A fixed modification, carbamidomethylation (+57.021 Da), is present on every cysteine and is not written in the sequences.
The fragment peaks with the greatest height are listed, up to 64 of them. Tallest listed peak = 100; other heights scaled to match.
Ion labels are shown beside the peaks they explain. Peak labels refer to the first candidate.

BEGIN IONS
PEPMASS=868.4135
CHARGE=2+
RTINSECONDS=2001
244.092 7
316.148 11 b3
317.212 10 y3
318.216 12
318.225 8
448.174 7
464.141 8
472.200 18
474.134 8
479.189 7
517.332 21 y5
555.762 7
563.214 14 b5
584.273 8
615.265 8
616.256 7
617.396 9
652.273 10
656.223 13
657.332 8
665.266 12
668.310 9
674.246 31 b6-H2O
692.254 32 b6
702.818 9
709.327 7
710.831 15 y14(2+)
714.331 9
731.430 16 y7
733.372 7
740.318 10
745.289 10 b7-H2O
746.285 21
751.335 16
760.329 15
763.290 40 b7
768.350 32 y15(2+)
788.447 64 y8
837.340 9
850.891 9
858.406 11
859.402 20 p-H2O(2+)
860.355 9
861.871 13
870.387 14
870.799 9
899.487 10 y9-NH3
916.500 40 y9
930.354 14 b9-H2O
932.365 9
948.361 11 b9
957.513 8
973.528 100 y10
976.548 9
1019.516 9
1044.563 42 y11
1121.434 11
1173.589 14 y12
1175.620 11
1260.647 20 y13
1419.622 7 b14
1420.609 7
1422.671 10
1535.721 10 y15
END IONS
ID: TVDCSEAGQGDVSIGIK
Confidence: 99%
Other possibilities: none found
Modified residues: only the fixed ones
Theoretical neutral mass: 1734.8094 Da
Error: +1.7 ppm
Explained intensity: 59%
Cleavages seen: 11 of 16
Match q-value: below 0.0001
Species: Homo sapiens
Observed mass: 1734.812 Da
Termini: one end was not made by the enzyme
Order taken from the database: T1-V2, D11-V12, S13-I14, G15-K17

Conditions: Sample species: Homo sapiens. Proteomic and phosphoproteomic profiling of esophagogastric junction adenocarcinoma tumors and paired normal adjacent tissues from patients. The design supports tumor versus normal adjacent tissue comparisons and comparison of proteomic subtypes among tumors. Conditions of this sample: material: esophagogastric junction tissue. Digestion protease: trypsin. The measurements were made on autoflex.